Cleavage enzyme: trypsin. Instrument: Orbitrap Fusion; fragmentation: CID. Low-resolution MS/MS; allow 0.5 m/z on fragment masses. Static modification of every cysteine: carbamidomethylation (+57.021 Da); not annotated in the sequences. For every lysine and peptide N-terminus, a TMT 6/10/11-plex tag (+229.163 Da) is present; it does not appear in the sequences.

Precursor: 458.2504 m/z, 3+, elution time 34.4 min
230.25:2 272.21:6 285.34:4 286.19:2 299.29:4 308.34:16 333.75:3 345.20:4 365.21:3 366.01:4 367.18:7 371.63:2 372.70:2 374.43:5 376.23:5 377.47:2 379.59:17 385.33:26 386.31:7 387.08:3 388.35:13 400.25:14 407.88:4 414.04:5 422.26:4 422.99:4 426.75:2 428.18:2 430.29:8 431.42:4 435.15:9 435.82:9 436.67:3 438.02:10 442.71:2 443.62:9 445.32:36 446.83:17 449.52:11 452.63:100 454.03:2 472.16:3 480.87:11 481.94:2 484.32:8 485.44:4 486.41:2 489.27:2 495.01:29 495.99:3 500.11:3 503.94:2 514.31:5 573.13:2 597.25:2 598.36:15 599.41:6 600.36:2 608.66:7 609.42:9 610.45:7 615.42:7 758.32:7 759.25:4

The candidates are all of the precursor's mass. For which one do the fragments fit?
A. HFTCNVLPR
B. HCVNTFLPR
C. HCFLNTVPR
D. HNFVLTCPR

Option A: HFTCNVLPR. Count of matched b and y ions: 16 for A, 7 for B, 6 for C and 6 for D.

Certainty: 99%
Fragment annotation:
272.21,y2
385.33,y3
484.32,y4
598.36,y5
758.32,y6
430.29,y7²⁺
503.94,y8²⁺
514.31,b2
615.42,b3
308.34,b3²⁺
388.35,b4²⁺
445.32,b5²⁺
495.01,b6²⁺ or y8-H2O²⁺
452.63,precursor-H2O³⁺
386.31,y3 13C
599.41,y5 13C
759.25,y6 13C